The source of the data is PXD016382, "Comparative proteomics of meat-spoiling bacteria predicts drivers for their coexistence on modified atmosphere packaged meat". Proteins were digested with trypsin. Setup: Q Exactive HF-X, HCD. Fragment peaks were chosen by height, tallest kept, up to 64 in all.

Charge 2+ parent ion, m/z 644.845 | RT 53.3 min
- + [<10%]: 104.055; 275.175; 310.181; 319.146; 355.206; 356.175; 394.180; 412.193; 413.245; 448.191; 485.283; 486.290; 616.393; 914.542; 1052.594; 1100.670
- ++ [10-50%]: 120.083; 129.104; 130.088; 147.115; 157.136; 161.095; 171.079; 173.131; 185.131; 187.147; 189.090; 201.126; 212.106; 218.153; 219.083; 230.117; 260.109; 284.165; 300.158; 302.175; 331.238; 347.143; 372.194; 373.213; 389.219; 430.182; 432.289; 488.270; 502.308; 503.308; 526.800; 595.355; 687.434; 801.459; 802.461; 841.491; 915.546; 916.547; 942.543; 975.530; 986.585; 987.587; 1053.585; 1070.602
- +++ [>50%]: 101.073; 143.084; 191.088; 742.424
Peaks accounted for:
y(1)	147.115
y(2)	218.153
y(3)	331.238
y(4)	432.289
y(5)	595.355
y(6)	742.424
y(7)	841.491
y(8)	942.543
y(9)	1070.602
b(2)	219.083
b(3)	347.143
b(4)	448.191
y(1)-H2O	129.104
y(1)-NH3	130.088
y(2)-NH3	201.126
y(9)-H2O	1052.594
y(9)-NH3	1053.585
y(9)-H2O++	526.800
b(4)-H2O	430.182
a(2)	191.088
a(3)	319.146
int(FYT-H2O)	394.180
int(FYT)	412.193
Q immonium	101.073
M immonium	104.055
F immonium	120.083
Matches:
1. SMQTVFYTIAK (0.99)
Modifications: none | Chemical formula: C59H93N13O17S | Monoisotopic mass: 1287.6533 Da | Backbone bonds with an ion: 9 of 10 | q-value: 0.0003 | Order not shown by the fragments: S1-M2
Likely interfering peptide: TSLAIDAIINQK (2+), giving b(2) 189.090, y(2) 275.175, b(3) 302.175, b(4) 373.213, y(3) 389.219, y(4) 502.308, y(7) 801.459, y(8) 914.542